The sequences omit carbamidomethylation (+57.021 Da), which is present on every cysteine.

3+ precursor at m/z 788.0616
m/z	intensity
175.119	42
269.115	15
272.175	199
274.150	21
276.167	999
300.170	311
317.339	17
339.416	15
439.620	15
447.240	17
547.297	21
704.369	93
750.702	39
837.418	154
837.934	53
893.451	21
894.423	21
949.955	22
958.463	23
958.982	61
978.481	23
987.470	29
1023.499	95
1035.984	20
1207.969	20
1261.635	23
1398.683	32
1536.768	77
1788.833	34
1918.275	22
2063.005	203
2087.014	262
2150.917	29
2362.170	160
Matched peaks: 175.119 -> y(1), 276.167 -> y(2), 547.297 -> y(4), 274.150 -> y(4)^2+, 704.369 -> y(12)^2+, 1536.768 -> y(13), 837.418 -> y(14)^2+, 958.463 -> y(16)^2+, 2063.005 -> y(17), 300.170 -> b(2), 447.240 -> b(3), 2087.014 -> b(17), 949.955 -> y(16)-NH3^2+, 1023.499 -> y(17)-NH3^2+, 272.175 -> a(2), 2362.170 -> precursor
Call: IWFNQHEGNKISVFDRDTR (confidence 90%)
Mods: none | Chemical formula: C105H156N32O31 | Calculated monoisotopic mass: 2361.1614 Da | Precursor mass error: +0.7 ppm | Share of listed intensity explained: 85% | Organism: Nitrososphaera viennensis

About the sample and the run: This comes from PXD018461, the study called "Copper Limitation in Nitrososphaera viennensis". Derived from Nitrososphaera viennensis EN76. Conditions of this sample: strain: EN76; material: cells; treatment: copper limitation (TETA chelator); time: 13 days; extract: TRIzol protein extract. Peptides were produced with trypsin as the protease. Spectrometer: Q Exactive Plus. Where isotope peaks gave a fragment's charge, it was converted to its singly charged m/z.